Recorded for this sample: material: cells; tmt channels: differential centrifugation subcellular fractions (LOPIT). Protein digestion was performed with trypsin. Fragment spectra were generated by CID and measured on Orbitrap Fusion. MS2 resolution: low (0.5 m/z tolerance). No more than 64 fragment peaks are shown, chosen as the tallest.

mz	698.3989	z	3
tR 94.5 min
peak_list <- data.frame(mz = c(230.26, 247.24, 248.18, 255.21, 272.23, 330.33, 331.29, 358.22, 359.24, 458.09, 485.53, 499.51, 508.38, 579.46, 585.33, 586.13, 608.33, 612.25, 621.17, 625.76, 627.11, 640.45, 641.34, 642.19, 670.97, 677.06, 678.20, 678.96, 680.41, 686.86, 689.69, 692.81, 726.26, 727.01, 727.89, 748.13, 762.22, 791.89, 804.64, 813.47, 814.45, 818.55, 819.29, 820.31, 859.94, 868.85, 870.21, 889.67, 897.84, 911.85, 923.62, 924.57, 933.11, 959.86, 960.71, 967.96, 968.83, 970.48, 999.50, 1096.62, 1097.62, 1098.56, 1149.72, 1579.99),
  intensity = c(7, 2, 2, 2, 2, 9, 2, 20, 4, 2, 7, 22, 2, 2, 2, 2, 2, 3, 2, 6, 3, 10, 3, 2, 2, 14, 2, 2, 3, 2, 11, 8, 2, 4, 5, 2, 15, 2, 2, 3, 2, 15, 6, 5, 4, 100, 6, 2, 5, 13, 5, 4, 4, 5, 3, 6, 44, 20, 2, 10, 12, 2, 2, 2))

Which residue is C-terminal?
Arginine (R)

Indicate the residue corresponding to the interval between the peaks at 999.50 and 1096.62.
It works out to 97.12, which fits proline (P) (residue mass 97.05).

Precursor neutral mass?
From (m/z − 1.00728) × 3 we get 2092.175 Da.

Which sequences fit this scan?
(+229.16)-QPGQK(+229.16)PWGNAIWPR
Posterior probability: 0.99
Also possible: none

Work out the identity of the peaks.
m/z 868.85: y13²⁺
m/z 499.51: b5²⁺
m/z 358.22: b1
m/z 762.22: b10²⁺
m/z 818.55: b11²⁺
m/z 911.85: b12²⁺
m/z 1096.62: y9
m/z 640.45: b4
m/z 330.33: a1
m/z 692.81: precursor-H2O³⁺
m/z 485.53: y10³⁺
m/z 359.24: b1 isotope
m/z 641.34: b4 isotope
m/z 813.47: y7
m/z 272.23: y2
m/z 458.09: y3
m/z 999.50: y8
m/z 814.45: y7 isotope

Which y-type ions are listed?
y2, y3, y7, y8, y9, y10 and y13.

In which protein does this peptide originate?
Plant auxin-responsive GH3 (PAPYR_1799, A0ABQ8UTE5), residues 308 to 321.

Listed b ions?
b1, b4, b5, b10, b11 and b12.